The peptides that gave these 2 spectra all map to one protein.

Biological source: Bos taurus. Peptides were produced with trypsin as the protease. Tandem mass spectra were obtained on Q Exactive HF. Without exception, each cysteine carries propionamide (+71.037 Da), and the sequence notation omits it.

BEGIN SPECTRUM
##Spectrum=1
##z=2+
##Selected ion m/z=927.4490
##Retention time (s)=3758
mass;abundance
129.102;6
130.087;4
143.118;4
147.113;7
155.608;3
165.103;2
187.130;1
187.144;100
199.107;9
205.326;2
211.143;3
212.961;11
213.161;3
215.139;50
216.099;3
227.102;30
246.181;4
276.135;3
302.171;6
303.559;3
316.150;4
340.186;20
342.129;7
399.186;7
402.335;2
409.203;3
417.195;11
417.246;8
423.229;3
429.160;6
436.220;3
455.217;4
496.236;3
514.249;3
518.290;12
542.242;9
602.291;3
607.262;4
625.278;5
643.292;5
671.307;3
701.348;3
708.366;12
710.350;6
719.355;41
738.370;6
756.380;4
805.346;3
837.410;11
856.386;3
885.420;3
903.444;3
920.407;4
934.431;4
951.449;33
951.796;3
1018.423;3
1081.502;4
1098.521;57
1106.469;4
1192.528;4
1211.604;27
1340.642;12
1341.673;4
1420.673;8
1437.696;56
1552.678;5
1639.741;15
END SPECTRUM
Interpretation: TLSDPELFNEW(kyn)TGNVK - very likely, 90%
Peak assignments:
* 129.102 = y1-H2O+
* 130.087 = y1-NH3+
* 147.113 = y1+
* 187.144 = a2+
* 199.107 = internal PE-CO
* 215.139 = b2+
* 227.102 = internal PE
* 246.181 = y2+
* 302.171 = b3+
* 316.150 = internal LSD
* 340.186 = internal PEL
* 342.129 = internal DPE
* 399.186 = b4-H2O+
* 417.195 = b4+
* 417.246 = y4+
* 429.160 = internal SDPE
* 496.236 = b5-H2O+
* 514.249 = b5+
* 518.290 = y5+
* 625.278 = b6-H2O+
* 643.292 = b6+
* 708.366 = y6+
* 710.350 = y12-H2O++
* 719.355 = y12++
* 738.370 = b7-H2O+
* 756.380 = b7+
* 837.410 = y7+
* 903.444 = b8+
* 934.431 = y8-NH3+
* 951.449 = y8+
* 1081.502 = y9-NH3+
* 1098.521 = y9+
* 1211.604 = y10+
* 1340.642 = y11+
* 1420.673 = y12-NH3+
* 1437.696 = y12+

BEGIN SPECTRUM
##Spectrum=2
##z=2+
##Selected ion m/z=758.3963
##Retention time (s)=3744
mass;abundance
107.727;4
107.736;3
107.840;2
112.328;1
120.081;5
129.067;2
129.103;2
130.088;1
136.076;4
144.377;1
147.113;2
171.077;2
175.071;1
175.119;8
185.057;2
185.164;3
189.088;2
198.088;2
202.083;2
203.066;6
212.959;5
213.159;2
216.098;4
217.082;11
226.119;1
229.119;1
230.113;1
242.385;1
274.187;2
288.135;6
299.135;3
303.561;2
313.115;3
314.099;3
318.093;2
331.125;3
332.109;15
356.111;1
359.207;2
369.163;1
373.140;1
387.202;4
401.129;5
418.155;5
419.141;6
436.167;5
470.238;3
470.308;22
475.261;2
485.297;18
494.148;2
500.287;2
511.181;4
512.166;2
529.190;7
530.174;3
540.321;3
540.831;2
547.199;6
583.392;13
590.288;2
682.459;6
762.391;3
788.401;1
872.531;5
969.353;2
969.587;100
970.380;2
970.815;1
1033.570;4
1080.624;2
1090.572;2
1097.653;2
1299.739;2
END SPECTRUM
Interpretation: TDDSQPW(kyn)VLPVVR - very likely, 90%
Peak assignments:
* 175.071 = internal DS-CO
* 175.119 = y1+
* 185.057 = internal DS-H2O
* 185.164 = internal VL-CO
* 189.088 = a2+
* 198.088 = internal SQ-H2O
* 203.066 = internal DS
* 213.159 = internal VL
* 216.098 = internal SQ
* 217.082 = b2+
* 226.119 = internal QP
* 274.187 = y2+
* 288.135 = internal PW(kyn)
* 313.115 = internal DSQ-H2O
* 314.099 = b3-H2O+
* 318.093 = internal DDS
* 331.125 = internal DSQ
* 332.109 = b3+
* 387.202 = internal PW(kyn)V
* 401.129 = b4-H2O+
* 419.141 = b4+
* 470.308 = y4+
* 485.297 = y8++
* 500.287 = internal PW(kyn)VL
* 529.190 = b5-H2O+
* 530.174 = b5-NH3+
* 547.199 = b5+
* 583.392 = y5+
* 682.459 = y6+
* 872.531 = y7+
* 969.587 = y8+
* 1080.624 = y9-NH3+
* 1097.653 = y9+

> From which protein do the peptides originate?
Aspartate aminotransferase, cytoplasmic (GOT1, P33097).

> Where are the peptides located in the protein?
TDDSQPWVLPVVR (43-55), TLSDPELFNEWTGNVK (310-325).

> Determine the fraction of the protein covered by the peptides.
The protein has 413 residues and they cover 29 of them (7%).